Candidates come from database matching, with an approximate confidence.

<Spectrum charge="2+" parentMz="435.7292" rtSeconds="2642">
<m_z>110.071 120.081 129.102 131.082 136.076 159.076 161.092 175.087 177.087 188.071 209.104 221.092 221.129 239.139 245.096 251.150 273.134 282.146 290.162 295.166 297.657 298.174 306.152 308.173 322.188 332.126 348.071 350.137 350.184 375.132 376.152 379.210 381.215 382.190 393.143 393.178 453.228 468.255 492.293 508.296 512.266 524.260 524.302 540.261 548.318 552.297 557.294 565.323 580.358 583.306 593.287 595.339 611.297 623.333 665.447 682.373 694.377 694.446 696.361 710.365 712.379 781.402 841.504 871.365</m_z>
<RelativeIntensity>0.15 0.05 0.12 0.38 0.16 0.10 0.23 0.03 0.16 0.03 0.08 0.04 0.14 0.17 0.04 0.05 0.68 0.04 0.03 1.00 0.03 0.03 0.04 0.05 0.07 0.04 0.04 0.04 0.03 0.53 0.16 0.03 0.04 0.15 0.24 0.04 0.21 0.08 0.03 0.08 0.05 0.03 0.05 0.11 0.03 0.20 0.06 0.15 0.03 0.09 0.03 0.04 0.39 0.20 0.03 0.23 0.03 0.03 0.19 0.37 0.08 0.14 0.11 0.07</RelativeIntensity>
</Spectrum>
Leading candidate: SAMLHAVAA (secure)
Mods: none; Monoisotopic mass: 869.4429 Da; Matched intensity: 35%; Backbone bonds with an ion: 6 of 8; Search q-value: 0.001; Source protein: Coiled-coil domain-containing protein 97 (CCDC97, Q96F63); Position in protein: 64-72; Taxon: Homo sapiens; Observed mass: 869.444 Da; Order not shown by the fragments: S1-A2, M3-L4
Matched peaks: 110.071 Imm-H, 131.082 a2, 159.076 b2, 161.092 y2, 306.152 b6^2+, 308.173 int(HAV), 322.188 int(LHA), 379.210 int(HAVA), 382.190 int(MLH), 453.228 int(AMLH), 468.255 y5, 512.266 a5, 540.261 b5, 583.306 a6, 593.287 b6-H2O, 611.297 b6, 682.373 a7, 710.365 b7, 712.379 y7, 781.402 b8

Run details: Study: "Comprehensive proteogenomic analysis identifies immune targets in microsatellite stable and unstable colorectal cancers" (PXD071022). The origin of the sample is Homo sapiens. Conditions of this sample: material: primary tumor tissue (colon); clinical group: colorectal adenocarcinoma; extract: HLA class I peptides (W6/32 immunoprecipitation). These peptides were analyzed without prior protease digestion. Which instrument? Orbitrap Ascend.